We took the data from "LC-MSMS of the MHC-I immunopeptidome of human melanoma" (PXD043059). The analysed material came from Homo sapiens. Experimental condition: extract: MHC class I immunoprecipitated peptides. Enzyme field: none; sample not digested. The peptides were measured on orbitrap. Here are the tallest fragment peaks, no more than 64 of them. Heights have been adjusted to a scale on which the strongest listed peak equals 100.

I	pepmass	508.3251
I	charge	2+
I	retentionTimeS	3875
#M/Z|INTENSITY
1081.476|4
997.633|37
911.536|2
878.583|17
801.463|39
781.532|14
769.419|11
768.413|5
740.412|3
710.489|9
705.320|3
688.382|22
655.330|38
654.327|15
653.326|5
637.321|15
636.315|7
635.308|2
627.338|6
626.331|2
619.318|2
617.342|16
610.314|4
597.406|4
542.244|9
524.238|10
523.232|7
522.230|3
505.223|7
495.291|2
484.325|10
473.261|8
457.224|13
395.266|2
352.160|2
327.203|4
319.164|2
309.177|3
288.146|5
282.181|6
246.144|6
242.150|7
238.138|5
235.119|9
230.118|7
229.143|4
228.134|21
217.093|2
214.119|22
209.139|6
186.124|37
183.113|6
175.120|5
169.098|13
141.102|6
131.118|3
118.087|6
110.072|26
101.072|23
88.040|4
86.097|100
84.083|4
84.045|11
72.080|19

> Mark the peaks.
m/z 86.097: imm(L/I)
m/z 110.072: imm(H)
m/z 72.080: imm(V)
m/z 878.583: y(8)
m/z 781.532: y(7)
m/z 484.325: y(4)
m/z 710.489: y(6)
m/z 235.119: b(2)
m/z 282.181: internal PAL
m/z 175.120: y(1)
m/z 288.146: b(3)-H2O
m/z 597.406: y(5)
m/z 395.266: internal PALI

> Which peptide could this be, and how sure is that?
{"HPALIPVLR": "99%"}

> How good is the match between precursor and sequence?
The calculated value is m/z 508.3242, and the resulting error is +1.8 ppm.

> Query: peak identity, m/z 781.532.
Peak at m/z 781.532, assigned y(7): the last 7 residues (ALIPVLR), charge 1+.